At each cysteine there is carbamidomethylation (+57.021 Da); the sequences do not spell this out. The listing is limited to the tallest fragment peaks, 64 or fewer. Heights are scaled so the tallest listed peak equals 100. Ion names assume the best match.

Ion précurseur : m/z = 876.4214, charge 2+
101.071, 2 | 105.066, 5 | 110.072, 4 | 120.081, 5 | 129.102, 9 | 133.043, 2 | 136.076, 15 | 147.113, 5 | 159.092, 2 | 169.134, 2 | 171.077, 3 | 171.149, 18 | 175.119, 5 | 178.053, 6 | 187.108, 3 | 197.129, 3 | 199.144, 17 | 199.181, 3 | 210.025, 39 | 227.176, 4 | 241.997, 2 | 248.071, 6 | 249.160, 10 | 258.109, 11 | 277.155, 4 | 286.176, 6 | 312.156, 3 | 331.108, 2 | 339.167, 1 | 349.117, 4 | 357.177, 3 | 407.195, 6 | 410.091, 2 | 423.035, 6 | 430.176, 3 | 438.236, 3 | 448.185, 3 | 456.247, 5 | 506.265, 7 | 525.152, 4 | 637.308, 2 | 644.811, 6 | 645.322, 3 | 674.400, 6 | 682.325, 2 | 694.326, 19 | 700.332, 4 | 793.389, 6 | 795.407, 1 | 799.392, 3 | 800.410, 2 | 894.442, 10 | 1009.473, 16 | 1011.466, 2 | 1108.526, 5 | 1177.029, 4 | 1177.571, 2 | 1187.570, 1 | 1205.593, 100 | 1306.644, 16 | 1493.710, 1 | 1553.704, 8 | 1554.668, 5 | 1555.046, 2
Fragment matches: y1-H2O at 129.102, imm C(cam) at 133.043, y1 at 147.113, int. PV-CO at 169.134, a2 at 171.149, int. VS at 187.108, int. PV at 197.129, b2 at 199.144, int. SC at 248.071, b3 at 286.176, int. PVD at 312.156, int. SCT-H2O at 331.108, int. SCT at 349.117, y3 at 407.195, int. VSCT at 448.185, y4 at 506.265, y5 at 637.308, y12-H2O^2 at 644.811, y6 at 694.326, y7 at 793.389, y8 at 894.442, y9 at 1009.473, y10 at 1108.526, y11-H2O at 1187.570, y11 at 1205.593, y12 at 1306.644, y14 at 1553.704
Top hit: VVSCTPVDTVGMVMEK [0.99]
Mods: only the fixed ones | Formula: C73H126N18O25S3 | Precursor mass error: -1.2 ppm | Explained intensity: 61% | Protein: CBS domain containing protein (ACA1_113600, L8H4A7) | Residues: 302-317 | Organism: Acanthamoeba castellanii

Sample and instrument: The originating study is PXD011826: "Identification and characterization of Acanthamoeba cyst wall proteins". The sample analysed here came from Acanthamoeba castellanii str. Neff. Sample conditions: strain: Neff; material: purified mature cyst walls. Digested with trypsin.